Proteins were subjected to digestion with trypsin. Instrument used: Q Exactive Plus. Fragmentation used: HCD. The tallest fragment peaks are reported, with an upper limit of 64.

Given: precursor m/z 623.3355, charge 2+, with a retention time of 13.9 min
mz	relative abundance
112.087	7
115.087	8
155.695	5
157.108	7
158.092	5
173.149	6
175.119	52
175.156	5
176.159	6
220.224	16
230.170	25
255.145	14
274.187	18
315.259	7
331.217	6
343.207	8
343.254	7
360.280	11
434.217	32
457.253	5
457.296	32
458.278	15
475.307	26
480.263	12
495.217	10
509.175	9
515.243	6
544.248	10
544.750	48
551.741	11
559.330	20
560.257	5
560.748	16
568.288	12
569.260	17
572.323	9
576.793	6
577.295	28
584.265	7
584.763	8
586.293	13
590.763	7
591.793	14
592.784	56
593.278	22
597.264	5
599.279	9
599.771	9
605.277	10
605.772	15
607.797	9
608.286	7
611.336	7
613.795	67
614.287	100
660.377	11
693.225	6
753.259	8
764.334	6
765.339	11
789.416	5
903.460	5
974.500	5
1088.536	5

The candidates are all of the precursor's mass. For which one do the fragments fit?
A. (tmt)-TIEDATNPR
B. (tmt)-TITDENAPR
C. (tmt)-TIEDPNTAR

B, peptide (tmt)-TITDENAPR. b and y ion matches: 3 for A, 9 for B and 2 for C.

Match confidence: secure, 99%
Ion assignments: y1 = 175.119 | y3 = 343.207 | y4 = 457.253 | y5 = 586.293 | b1 = 331.217 | b4 = 660.377 | b5 = 789.416 | b6 = 903.460 | b7 = 974.500 | y1-H2O = 157.108 | y1-NH3 = 158.092 | y2-NH3 = 255.145 | y5-H2O = 568.288 | y5-NH3 = 569.260 | immonium R-NH3 = 112.087 | whole tag = 230.170